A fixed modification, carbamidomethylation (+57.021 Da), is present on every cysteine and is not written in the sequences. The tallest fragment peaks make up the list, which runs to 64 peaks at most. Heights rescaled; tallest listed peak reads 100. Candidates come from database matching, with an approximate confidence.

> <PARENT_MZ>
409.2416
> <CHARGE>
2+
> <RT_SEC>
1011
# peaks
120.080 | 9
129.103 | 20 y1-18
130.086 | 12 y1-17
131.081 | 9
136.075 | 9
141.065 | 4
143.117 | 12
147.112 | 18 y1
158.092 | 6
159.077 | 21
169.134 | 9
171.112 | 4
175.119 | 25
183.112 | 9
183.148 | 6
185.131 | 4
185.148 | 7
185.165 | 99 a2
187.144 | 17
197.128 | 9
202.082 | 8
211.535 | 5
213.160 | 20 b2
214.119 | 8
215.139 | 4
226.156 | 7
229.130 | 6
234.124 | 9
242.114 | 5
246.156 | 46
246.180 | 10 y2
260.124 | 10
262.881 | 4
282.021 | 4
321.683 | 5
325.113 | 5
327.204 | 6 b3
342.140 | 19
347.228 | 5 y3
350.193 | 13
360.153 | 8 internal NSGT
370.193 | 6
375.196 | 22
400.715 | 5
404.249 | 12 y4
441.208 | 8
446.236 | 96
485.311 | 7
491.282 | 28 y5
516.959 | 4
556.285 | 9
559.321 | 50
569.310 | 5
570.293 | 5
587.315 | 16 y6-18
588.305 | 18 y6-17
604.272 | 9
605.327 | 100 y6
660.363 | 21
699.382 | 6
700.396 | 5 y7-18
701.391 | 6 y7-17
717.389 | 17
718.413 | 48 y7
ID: VLNSGTVK 0.99
PTMs: none | Formula: C35H64N10O12 | Calculated mass: 816.4705 Da | Error: -2.3 ppm | Precursor neutral mass: 816.469 Da | Residues whose order the peaks leave open: none

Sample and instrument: Enzymatic digestion was performed using trypsin. MS/MS on Q Exactive HF, fragmentation by HCD.